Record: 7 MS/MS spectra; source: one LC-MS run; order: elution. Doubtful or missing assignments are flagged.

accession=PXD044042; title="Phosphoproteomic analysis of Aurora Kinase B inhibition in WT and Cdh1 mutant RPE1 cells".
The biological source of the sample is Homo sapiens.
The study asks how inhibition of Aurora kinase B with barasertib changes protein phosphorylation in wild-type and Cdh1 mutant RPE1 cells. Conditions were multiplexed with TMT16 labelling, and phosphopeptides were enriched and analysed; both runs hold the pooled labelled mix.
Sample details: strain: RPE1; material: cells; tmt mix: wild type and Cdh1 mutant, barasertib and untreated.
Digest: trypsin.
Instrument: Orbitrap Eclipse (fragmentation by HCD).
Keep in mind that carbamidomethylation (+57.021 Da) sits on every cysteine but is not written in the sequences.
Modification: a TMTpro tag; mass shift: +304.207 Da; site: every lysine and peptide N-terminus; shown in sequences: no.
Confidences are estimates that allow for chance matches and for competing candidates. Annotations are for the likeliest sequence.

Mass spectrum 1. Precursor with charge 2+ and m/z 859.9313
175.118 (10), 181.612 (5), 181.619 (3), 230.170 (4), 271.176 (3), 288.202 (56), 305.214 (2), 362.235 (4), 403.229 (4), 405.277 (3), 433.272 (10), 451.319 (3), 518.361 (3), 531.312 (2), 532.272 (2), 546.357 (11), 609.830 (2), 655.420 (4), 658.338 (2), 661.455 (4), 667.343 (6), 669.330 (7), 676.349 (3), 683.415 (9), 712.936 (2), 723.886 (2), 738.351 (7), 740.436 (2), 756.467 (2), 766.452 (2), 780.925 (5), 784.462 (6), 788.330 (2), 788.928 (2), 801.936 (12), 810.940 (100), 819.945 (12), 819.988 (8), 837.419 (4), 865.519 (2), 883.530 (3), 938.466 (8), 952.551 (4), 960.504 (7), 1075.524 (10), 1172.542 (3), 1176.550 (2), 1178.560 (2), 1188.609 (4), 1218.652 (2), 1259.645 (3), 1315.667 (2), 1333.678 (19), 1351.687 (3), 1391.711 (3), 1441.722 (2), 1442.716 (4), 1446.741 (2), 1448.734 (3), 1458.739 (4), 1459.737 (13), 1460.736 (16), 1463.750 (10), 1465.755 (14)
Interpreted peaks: 175.118 y1 +R; 288.202 y2 +I; 403.229 y3 +D; 532.272 y4 +E; 669.330 y5 +H; 362.235 b1 +G; 433.272 b2 +A; 546.357 b3 +L; 683.415 b4 +H; 784.462 b5 +T; 883.530 b6 +V; 271.176 y2-NH3; 738.351 y6-H3PO4; 837.419 y7-H3PO4; 938.466 y8-H3PO4; 1075.524 y9-H3PO4; 1188.609 y10-H3PO4; 1259.645 y11-H3PO4; 766.452 b5-H2O; 865.519 b6-H2O; 952.551 b7-H3PO4; 1218.652 b9-H3PO4; 609.830 b9-H3PO4(2+); 1333.678 b10-H3PO4; 667.343 b10-H3PO4(2+); 723.886 b11-H3PO4(2+); 405.277 a2; 518.361 a3; 655.420 a4; 756.467 a5; 810.940 prec-H3PO4(2+); 305.214 tag ion
Peptide: GALHTVS[+79.9663]HEDIR (prob. 99%)
Modifications: phosphorylation on S7
Calculated mass: 1717.8473 Da
Intensity explained: 66%
Taxon: Homo sapiens
Measured neutral mass: 1717.848 Da
Order taken from the database: none

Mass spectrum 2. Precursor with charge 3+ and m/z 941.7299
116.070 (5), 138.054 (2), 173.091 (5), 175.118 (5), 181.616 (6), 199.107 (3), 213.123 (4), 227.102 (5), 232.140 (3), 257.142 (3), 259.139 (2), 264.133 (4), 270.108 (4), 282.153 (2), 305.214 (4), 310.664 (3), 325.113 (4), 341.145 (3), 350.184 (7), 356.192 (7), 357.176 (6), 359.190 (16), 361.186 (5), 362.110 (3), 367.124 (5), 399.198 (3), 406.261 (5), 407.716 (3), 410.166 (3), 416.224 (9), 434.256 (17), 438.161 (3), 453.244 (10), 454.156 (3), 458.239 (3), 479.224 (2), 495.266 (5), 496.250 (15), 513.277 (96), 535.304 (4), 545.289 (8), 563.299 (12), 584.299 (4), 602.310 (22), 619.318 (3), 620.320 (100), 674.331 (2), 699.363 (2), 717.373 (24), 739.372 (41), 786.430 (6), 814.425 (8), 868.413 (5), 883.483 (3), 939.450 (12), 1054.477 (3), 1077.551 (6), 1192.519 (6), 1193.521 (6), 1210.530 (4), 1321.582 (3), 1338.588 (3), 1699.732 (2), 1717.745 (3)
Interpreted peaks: 175.118 y1 +R; 232.140 y2 +G; 416.224 y4 +PS; 513.277 y5 +P; 257.142 y5(2+); 739.372 y7 +PE; 868.413 y8 +E; 939.450 y9 +A; 1054.477 y10 +D; 434.256 b1 +E; 563.299 b2 +E; 620.320 b3 +G; 717.373 b4 +P; 814.425 b5 +P; 399.198 y4-NH3; 495.266 y5-H2O; 496.250 y5-NH3; 361.186 y7-H2O(2+); 1210.530 y12-H3PO4; 1338.588 y14-H3PO4; 545.289 b2-H2O; 602.310 b3-H2O; 699.363 b4-H2O; 1077.551 b8-H3PO4; 406.261 a1; 535.304 a2; 786.430 a5; 199.107 internal-EP-CO; 227.102 internal-EP; 270.108 internal-PDG; 341.145 internal-PDGA; 362.110 internal-PPS[+79.9663]; 305.214 tag ion
Peptide: EEGPPPPS[+79.9663]PDGASS[+79.9663]DAEPEPPSGR (prob. 55%); alternatively EEGPPPPS[+79.9663]PDGAS[+79.9663]SDAEPEPPSGR (prob. 40%)
Taxon: Homo sapiens
Measured neutral mass: 2822.168 Da

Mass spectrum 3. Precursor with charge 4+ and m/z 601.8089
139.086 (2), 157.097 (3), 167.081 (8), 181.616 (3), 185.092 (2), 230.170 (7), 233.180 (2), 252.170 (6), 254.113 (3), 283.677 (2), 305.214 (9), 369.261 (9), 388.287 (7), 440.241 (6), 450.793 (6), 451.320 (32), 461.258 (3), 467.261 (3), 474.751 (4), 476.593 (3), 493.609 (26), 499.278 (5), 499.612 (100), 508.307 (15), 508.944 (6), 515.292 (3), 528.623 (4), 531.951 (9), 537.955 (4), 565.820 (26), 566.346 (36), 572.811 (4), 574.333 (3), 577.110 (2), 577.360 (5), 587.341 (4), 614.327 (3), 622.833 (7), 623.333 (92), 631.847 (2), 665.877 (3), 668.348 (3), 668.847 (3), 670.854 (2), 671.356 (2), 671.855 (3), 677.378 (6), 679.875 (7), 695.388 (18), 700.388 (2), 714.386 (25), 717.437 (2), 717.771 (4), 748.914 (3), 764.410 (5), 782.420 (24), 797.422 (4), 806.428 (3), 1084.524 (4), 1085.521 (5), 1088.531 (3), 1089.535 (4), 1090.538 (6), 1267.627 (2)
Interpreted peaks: 451.320 y1 +K; 566.346 y2 +D; 283.677 y2(2+); 695.388 y3 +E; 782.420 y4 +S; 440.241 y5(2+) +P; 369.261 b1(2+) +K; 450.793 b2(2+) +Y; 508.307 b3(2+) +D; 565.820 b4(2+) +D; 623.333 b5(2+) +D; 679.875 b6(2+) +I; 677.378 y3-H2O; 764.410 y4-H2O; 474.751 y6-H3PO4(2+); 614.327 b5-H2O(2+); 671.356 b6-NH3(2+); 714.386 b7-H3PO4(2+); 806.428 b9-H3PO4(2+); 157.097 internal-PS-CO; 167.081 internal-PS-H2O; 185.092 internal-PS; 305.214 tag ion; 671.855 b6-NH3(2+) 13C
Peptide: KYDDDIS[+79.9663]PSEDK (prob. 99%)
Modifications: phosphorylation on S7
Calculated mass: 2403.2028 Da
Intensity explained: 56%
Taxon: Homo sapiens
Measured neutral mass: 2403.206 Da
Order taken from the database: none

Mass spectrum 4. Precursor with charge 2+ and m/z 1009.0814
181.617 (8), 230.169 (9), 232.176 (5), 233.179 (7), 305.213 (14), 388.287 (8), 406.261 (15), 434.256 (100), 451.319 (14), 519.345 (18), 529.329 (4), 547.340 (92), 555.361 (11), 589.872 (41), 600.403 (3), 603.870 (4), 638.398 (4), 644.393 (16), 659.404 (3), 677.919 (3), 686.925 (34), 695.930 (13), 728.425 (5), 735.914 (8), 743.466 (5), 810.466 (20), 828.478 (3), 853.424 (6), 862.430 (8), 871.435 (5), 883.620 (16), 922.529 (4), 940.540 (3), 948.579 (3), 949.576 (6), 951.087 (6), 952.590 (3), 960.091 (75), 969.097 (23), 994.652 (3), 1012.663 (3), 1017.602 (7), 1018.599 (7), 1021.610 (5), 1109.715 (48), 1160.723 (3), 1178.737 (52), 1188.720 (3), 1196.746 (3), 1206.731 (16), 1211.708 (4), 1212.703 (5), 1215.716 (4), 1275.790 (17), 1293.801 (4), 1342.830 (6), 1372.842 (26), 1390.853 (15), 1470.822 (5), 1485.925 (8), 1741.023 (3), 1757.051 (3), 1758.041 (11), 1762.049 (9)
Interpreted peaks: 451.319 y1 +K; 883.620 y2 +K; 1012.663 y3 +E; 1109.715 y4 +P; 555.361 y4(2+); 1470.822 y7 +PPS[+79.9663]; 735.914 y7(2+); 434.256 b1 +E; 547.340 b2 +L; 644.393 b3 +P; 994.652 y3-H2O; 1178.737 y5-H3PO4; 589.872 y5-H3PO4(2+); 1275.790 y6-H3PO4; 638.398 y6-H3PO4(2+); 1372.842 y7-H3PO4; 686.925 y7-H3PO4(2+); 1485.925 y8-H3PO4; 743.466 y8-H3PO4(2+); 529.329 b2-H2O; 810.466 b5-H3PO4; 406.261 a1; 519.345 a2; 960.091 prec-H3PO4(2+); 659.404 internal-PEK; 305.213 tag ion
Peptide: ELPPS[+79.9663]PEKK (prob. 99%)
Modifications: phosphorylation on S5
Calculated mass: 2016.1478 Da
Intensity explained: 73%
Taxon: Homo sapiens
Measured neutral mass: 2016.148 Da
Order taken from the database: P4-S5

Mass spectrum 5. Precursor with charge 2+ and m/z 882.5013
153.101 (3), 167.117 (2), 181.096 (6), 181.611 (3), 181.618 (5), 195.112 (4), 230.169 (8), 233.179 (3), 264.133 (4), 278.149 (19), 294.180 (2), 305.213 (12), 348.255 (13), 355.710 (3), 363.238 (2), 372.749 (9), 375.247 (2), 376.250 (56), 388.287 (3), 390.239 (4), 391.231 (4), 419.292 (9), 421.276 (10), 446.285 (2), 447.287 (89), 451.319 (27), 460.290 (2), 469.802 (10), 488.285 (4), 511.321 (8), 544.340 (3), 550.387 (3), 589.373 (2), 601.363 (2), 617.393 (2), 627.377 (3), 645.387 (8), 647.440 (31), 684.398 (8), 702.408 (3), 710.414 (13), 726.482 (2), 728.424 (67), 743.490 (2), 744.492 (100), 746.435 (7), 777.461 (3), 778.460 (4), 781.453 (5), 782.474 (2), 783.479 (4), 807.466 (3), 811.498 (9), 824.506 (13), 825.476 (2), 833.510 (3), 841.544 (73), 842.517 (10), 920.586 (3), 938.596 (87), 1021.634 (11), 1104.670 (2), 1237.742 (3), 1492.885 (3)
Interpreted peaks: 451.319 y1 +K; 550.387 y2 +V; 647.440 y3 +P; 744.492 y4 +P; 841.544 y5 +P; 421.276 y5(2+); 938.596 y6 +P; 469.802 y6(2+); 376.250 b1 +A; 447.287 b2 +A; 544.340 b3 +P; 645.387 b4 +T; 726.482 y4-H2O; 1021.634 y7-H3PO4; 511.321 y7-H3PO4(2+); 627.377 b4-H2O; 728.424 b5-H3PO4; 825.476 b6-H3PO4; 348.255 a1; 419.292 a2; 617.393 a4; 833.510 prec-H3PO4(2+); 167.117 internal-PP-CO; 195.112 internal-PP; 294.180 internal-PPV; 391.231 internal-PPPV; 488.285 internal-PPPPV; 305.213 tag ion
Peptide: AAPTT[+79.9663]PPPPVK (prob. 99%)
Modifications: phosphorylation on T5
Calculated mass: 1762.9880 Da
Intensity explained: 78%
Taxon: Homo sapiens
Measured neutral mass: 1762.988 Da
Order taken from the database: none

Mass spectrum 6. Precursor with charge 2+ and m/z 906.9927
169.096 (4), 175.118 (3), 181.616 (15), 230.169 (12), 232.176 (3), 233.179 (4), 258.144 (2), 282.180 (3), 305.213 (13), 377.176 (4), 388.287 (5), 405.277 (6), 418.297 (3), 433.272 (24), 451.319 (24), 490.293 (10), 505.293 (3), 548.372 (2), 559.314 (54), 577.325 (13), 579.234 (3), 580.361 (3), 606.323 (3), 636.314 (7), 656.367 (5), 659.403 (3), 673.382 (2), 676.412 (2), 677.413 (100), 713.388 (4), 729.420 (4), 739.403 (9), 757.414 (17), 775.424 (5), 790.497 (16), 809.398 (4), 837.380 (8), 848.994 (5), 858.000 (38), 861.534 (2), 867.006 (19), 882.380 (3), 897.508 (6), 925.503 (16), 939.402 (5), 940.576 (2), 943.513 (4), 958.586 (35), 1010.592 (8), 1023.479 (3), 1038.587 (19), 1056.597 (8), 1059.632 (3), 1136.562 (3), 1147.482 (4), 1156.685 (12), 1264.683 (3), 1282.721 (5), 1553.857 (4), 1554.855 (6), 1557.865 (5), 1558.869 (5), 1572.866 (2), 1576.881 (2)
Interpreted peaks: 451.319 y1 +K; 580.361 y2 +E; 677.413 y3 +P; 790.497 y4 +L; 861.534 y5 +A; 958.586 y6 +P; 1059.632 y7 +T; 1156.685 y8 +P; 433.272 b1 +Q; 490.293 b2 +G; 1023.479 b7; 1136.562 b8 +L; 659.403 y3-H2O; 940.576 y6-H2O; 1282.721 y10-H3PO4; 559.314 b3-H3PO4; 656.367 b4-H3PO4; 757.414 b5-H3PO4; 837.380 b5-H2O; 925.503 b7-H3PO4; 1038.587 b8-H3PO4; 1264.683 b10-H3PO4; 405.277 a1; 858.000 prec-H3PO4(2+); 169.096 internal-PA; 282.180 internal-PAL; 305.213 tag ion
Peptide: QGS[+79.9663]PTPALPEK (prob. 99%)
Modifications: phosphorylation on S3
Calculated mass: 1811.9680 Da
Intensity explained: 68%
Taxon: Homo sapiens
Measured neutral mass: 1811.971 Da
Order taken from the database: none
Likely co-fragmented peptide: DTDMDGVGDQCDNCPLEHNPDQLDSDSDR, 4+, precursor 906.87. Ions: 175.118 y1; 377.176 y3; 579.234 y5; 636.314 b3; 882.380 b5; 939.402 b6; 1147.482 y10

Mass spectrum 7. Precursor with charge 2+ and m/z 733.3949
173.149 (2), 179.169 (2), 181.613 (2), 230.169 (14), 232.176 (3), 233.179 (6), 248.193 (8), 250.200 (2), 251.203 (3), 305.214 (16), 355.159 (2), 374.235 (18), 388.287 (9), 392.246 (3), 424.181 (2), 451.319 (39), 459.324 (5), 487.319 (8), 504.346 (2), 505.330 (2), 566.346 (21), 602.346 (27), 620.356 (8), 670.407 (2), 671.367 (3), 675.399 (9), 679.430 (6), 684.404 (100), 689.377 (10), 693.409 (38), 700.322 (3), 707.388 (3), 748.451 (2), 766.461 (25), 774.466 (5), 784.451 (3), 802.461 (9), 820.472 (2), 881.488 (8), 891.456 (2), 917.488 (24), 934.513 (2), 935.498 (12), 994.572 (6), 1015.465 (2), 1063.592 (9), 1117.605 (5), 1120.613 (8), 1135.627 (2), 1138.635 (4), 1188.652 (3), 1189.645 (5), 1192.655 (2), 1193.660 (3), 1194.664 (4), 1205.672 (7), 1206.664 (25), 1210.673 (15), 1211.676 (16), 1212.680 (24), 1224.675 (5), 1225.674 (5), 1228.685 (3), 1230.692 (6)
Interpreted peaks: 451.319 y1 +K; 566.346 y2 +D; 679.430 y3 +I; 766.461 y4 +S; 881.488 y5 +D; 994.572 y6 +L; 700.322 b3 +S[+79.9663]LD; 1015.465 b6 +SID; 748.451 y4-H2O; 487.319 b2-H3PO4; 602.346 b3-H3PO4; 689.377 b4-H3PO4; 802.461 b5-H3PO4; 917.488 b6-H3PO4; 684.404 prec-H3PO4(2+); 305.214 tag ion
Peptide: S[+79.9663]LDSIDK (prob. 90%); alternatively S[+79.9663]LDSLDK (prob. 10%)
Modifications: phosphorylation on S1
Calculated mass: 1464.7722 Da
Intensity explained: 49%
Measured neutral mass: 1464.775 Da
Order taken from the database: none